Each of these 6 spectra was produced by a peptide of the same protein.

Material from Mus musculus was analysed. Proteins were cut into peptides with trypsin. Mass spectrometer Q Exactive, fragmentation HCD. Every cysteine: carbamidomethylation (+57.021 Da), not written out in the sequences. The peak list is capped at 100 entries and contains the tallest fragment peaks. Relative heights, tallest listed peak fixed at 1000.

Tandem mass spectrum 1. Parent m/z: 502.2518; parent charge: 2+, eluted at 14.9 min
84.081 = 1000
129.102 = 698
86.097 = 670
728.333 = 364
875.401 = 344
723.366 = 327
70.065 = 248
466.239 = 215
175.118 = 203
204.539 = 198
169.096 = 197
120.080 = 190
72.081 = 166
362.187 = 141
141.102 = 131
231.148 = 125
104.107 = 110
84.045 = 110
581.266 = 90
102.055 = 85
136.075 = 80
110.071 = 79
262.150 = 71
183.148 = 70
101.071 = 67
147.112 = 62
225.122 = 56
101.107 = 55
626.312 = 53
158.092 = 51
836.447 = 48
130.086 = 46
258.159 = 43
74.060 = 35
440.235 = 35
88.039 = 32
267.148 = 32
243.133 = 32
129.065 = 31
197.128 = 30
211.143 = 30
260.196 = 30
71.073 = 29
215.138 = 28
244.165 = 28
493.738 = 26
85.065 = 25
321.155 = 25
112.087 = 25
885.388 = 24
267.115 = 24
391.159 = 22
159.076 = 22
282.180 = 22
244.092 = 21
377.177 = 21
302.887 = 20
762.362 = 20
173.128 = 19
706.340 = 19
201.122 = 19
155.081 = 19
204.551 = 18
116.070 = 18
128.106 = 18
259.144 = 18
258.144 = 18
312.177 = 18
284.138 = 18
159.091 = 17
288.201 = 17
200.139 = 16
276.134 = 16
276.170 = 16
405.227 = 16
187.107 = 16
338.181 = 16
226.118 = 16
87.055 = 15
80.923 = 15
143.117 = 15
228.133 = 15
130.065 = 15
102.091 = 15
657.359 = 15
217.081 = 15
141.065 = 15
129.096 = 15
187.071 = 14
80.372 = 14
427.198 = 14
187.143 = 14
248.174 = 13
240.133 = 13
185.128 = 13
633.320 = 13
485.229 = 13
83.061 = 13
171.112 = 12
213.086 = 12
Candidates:
1. KFFDQYR, probability 99%
Annotation: 84.05 imm(Q-NH3); 84.08 imm(K-NH3); 88.04 imm(D); 101.07 imm(Q); 101.11 a1; 112.09 imm(R-NH3); 120.08 imm(F); 136.08 imm(Y); 158.09 y1-NH3; 175.12 y1; 248.17 a2; 258.16 b2-H2O; 259.14 b2-NH3; 276.17 b2; 321.16 y2-NH3; 338.18 y2; 391.16 int FDQ; 405.23 b3-H2O; 466.24 y3; 493.74 precursor-NH3++; 581.27 y4; 728.33 y5; 875.40 y6
Likely interfering peptide: APLPWQHR, 2+, precursor 502.77. Ions: 169.10 b2; 282.18 b3; 312.18 y2; 440.24 y3; 626.31 y4; 723.37 y5; 836.45 y6

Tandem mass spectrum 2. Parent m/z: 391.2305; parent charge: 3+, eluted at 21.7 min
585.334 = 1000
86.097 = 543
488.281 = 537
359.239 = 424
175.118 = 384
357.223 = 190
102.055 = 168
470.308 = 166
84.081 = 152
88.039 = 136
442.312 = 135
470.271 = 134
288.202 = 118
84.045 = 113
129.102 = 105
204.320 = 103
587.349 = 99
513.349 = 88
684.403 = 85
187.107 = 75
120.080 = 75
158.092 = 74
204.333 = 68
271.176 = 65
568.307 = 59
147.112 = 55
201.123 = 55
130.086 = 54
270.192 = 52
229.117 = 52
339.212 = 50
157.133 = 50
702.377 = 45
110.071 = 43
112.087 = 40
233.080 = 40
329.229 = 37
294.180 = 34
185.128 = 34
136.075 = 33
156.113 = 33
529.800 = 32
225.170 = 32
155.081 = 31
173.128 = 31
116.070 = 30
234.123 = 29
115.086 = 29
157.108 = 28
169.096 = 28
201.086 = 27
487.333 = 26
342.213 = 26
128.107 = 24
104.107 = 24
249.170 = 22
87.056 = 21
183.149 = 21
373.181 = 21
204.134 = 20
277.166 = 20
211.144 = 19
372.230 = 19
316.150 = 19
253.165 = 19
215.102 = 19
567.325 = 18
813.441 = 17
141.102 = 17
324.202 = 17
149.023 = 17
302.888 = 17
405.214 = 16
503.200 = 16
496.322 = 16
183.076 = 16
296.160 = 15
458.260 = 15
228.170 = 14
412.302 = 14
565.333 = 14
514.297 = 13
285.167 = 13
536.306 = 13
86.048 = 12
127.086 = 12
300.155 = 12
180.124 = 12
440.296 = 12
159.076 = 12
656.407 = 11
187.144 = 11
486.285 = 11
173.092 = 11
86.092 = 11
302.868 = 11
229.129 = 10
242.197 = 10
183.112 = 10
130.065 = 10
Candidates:
1. RLSLDVEALR, probability 99%
Annotation: 84.05 imm(E-H2O); 86.10 imm(L/I); 88.04 imm(D); 102.06 imm(E); 112.09 imm(R-NH3); 127.09 b2-NH3++; 157.11 y1-H2O; 157.13 int AL-CO; 158.09 y1-NH3; 173.09 int EA-CO; 173.13 int LS-CO; 175.12 y1; 180.12 y3++; 183.08 int EA-H2O; 183.11 int LS-H2O; 185.13 int AL; 187.11 int DV-CO; 201.09 int EA; 201.12 int LS; 215.10 int DV; 229.12 int LD; 242.20 a2; 253.17 b2-NH3; 270.19 b2; 271.18 y2-NH3; 288.20 y2; 294.18 y5++; 300.16 int VEA; 316.15 int SLD; 329.23 a3; 339.21 b3-H2O; 342.21 y3-NH3; 357.22 b3; 359.24 y3; 442.31 a4; 470.27 y4-H2O; 470.31 b4; 488.28 y4; 567.33 b5-H2O; 568.31 b5-NH3; 585.33 b5; 587.35 y5; 656.41 a6; 684.40 b6; 702.38 y6; 813.44 b7

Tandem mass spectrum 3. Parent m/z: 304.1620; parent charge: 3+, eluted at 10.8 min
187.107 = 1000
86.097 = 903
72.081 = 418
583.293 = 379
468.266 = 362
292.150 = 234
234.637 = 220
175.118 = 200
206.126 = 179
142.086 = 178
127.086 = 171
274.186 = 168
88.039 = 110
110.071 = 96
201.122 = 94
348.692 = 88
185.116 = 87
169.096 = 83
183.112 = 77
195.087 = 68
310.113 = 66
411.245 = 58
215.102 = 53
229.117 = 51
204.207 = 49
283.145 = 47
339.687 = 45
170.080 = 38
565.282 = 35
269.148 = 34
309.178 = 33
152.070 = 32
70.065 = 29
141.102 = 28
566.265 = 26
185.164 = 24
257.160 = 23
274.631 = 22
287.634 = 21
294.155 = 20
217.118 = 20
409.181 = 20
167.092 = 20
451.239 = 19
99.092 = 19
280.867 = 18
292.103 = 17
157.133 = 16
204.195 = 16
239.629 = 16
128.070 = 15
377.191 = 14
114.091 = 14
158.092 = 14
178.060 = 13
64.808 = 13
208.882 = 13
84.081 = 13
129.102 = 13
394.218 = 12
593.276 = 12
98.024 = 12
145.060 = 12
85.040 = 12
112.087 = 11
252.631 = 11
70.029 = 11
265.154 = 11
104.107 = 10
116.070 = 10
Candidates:
1. DVLDGHVR, probability 99%
Annotation: 72.08 imm(V); 86.10 imm(L/I); 88.04 a1; 110.07 imm(H); 112.09 imm(R-NH3); 158.09 y1-NH3; 167.09 int GH-CO; 175.12 y1; 187.11 a2; 195.09 int GH; 201.12 int LD-CO; 206.13 y3++; 215.10 b2; 229.12 int LD; 234.64 y4++; 257.16 y2-NH3; 274.19 y2; 283.15 y5-H2O++; 292.15 y5++; 294.16 int GHV; 310.11 int DGH; 339.69 y6-H2O++; 348.69 y6++; 394.22 y3-NH3; 409.18 int DGHV; 411.25 y3; 451.24 y4-NH3; 468.27 y4; 565.28 y5-H2O; 566.27 y5-NH3; 583.29 y5

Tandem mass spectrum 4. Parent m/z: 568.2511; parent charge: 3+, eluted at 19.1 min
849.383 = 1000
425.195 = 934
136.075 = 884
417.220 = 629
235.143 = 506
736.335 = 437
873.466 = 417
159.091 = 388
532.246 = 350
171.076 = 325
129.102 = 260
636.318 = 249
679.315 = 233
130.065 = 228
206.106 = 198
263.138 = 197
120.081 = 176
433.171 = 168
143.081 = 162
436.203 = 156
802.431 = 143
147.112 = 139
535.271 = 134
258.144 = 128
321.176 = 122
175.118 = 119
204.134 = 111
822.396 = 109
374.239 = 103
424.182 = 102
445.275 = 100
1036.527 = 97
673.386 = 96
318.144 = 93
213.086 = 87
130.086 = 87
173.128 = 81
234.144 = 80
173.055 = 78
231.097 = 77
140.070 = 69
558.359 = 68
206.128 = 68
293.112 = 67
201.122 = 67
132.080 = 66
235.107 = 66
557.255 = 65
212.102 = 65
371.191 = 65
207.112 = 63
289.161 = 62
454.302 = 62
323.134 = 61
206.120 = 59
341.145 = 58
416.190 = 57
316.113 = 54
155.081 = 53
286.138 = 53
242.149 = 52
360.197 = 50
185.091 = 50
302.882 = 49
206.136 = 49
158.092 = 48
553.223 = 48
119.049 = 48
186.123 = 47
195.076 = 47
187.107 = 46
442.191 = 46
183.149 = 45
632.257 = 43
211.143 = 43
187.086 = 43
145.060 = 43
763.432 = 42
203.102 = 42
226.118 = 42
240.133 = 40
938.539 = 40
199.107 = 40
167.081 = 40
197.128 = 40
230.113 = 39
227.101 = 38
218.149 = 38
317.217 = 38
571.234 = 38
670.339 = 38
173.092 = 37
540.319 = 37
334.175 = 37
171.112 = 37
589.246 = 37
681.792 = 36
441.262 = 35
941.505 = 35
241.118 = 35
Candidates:
1. ETQTEYEWTVDSSK, probability 99%
Annotation: 129.10 y1-H2O; 130.09 y1-NH3; 136.08 imm(Y); 147.11 y1; 159.09 imm(W); 203.10 a2; 213.09 b2-H2O; 231.10 b2; 234.14 y2; 321.18 y3; 341.15 b3-H2O; 436.20 y4; 442.19 b4-H2O; 535.27 y5; 571.23 b5-H2O; 589.25 b5; 636.32 y6; 822.40 y7

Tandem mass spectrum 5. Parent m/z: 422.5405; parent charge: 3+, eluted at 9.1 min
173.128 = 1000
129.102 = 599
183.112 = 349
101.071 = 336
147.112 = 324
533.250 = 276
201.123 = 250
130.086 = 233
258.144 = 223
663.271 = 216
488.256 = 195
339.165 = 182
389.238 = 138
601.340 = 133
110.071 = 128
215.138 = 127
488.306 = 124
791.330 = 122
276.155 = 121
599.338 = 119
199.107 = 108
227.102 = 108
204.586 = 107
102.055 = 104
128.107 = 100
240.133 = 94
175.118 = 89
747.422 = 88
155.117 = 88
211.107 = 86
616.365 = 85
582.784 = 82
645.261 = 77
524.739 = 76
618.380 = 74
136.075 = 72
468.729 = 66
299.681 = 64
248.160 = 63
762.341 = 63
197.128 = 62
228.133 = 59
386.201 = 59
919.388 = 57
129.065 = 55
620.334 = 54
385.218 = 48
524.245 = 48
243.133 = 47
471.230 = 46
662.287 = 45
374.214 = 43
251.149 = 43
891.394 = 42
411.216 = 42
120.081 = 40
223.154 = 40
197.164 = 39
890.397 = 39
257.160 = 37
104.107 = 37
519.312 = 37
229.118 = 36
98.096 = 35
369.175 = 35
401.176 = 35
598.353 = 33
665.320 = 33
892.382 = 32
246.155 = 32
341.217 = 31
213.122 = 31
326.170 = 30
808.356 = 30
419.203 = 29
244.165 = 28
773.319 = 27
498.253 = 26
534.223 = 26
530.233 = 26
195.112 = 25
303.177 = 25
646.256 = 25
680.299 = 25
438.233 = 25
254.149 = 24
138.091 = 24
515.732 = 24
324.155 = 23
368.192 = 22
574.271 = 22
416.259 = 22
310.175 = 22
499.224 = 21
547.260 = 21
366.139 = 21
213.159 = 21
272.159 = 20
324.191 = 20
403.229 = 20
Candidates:
1. TVEDRFDQQK, probability 99%
Annotation: 101.07 imm(Q); 102.06 imm(E); 120.08 imm(F); 129.10 y1-H2O; 130.09 y1-NH3; 138.09 y2++; 147.11 y1; 173.13 a2; 183.11 b2-H2O; 201.12 b2; 257.16 y2-H2O; 258.14 y2-NH3; 385.22 y3-H2O; 386.20 y3-NH3; 401.18 int EDR; 403.23 y3; 411.22 y6++; 419.20 int DRF; 468.73 y7++; 524.25 y8-H2O++; 524.74 y8-NH3++; 533.25 y8++; 547.26 int RFDQ; 574.27 y9-NH3++; 582.78 y9++; 665.32 y5

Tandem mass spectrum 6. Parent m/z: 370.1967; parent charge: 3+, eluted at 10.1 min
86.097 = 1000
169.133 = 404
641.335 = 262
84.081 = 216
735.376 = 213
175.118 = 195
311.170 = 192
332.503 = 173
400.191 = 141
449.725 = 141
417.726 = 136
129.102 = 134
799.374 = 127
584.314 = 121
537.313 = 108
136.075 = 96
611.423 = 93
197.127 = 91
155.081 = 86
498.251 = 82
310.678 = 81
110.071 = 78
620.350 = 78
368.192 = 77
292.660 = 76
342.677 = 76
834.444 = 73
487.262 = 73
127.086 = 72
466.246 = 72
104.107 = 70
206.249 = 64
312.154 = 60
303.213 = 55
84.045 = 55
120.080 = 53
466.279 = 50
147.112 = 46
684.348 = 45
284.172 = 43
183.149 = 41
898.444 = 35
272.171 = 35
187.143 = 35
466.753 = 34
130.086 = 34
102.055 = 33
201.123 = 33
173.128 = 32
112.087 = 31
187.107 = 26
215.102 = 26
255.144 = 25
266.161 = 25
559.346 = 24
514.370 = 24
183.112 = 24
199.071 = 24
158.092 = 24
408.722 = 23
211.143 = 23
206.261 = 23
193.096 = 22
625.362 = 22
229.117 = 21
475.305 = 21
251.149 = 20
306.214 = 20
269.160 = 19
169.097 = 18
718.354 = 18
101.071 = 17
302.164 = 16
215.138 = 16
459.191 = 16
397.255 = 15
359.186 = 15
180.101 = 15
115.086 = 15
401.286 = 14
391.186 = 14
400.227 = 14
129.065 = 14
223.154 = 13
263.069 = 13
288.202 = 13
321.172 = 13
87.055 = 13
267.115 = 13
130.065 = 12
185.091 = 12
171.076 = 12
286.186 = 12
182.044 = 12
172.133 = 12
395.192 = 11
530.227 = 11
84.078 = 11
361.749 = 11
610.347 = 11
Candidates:
1. LPVDM[+15.9949]AYKR, probability 99%
Annotation: 84.08 imm(K-NH3); 86.10 imm(L/I); 112.09 imm(R-NH3); 136.08 imm(Y); 158.09 y1-NH3; 175.12 y1; 183.15 a2; 211.14 b2; 269.16 y4++; 286.19 y2-NH3; 303.21 y2; 310.68 y5-CH4SO++; 312.15 int PVD; 332.50 y8+++; 342.68 y5++; 368.19 y6-CH4SO++; 391.19 y6-H2O++; 400.19 y6++; 417.73 y7-CH4SO++; 449.73 y7++; 459.19 int PVDM[+15.9949]; 466.28 y3; 498.25 y8++; 530.23 int PVDM[+15.9949]A; 537.31 y4; 620.35 y5-CH4SO; 684.35 y5; 735.38 y6-CH4SO; 799.37 y6; 834.44 y7-CH4SO; 898.44 y7

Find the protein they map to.
Desmoplakin (Dsp, E9Q557).